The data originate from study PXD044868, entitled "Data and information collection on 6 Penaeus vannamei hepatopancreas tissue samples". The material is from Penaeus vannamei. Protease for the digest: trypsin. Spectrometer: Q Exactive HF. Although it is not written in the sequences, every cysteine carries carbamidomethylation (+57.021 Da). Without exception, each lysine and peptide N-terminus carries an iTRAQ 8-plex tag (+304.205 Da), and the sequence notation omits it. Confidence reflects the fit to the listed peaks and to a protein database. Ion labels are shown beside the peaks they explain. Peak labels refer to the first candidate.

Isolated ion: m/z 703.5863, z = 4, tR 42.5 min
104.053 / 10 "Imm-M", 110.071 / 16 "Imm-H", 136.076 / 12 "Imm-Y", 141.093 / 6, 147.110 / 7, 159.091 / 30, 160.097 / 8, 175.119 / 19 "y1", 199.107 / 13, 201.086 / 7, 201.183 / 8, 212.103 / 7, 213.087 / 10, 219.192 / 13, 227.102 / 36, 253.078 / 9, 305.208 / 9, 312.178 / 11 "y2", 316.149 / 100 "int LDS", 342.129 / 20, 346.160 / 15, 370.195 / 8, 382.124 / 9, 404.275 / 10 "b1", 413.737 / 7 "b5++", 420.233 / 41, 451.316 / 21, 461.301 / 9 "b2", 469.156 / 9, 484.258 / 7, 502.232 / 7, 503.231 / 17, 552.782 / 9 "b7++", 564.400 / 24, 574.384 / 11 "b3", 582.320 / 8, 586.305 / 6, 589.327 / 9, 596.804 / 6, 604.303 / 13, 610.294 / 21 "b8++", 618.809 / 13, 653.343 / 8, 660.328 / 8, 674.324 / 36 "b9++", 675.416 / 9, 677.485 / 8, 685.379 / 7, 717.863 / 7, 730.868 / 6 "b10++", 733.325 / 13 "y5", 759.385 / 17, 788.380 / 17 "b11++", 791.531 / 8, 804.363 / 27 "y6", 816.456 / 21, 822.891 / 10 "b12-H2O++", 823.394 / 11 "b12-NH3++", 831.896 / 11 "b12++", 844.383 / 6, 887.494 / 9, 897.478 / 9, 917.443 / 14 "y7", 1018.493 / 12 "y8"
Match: VGIHDYDDQLDSMTLAEYEHR
Confidence in the match: 0.99
Formula: C114[13C]7H183N32[15N]O42S; Calculated mass: 2810.3124 Da; Bond coverage: 16 of 20; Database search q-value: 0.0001; Organism: Penaeus vannamei; Peptide ends: one end was not made by the enzyme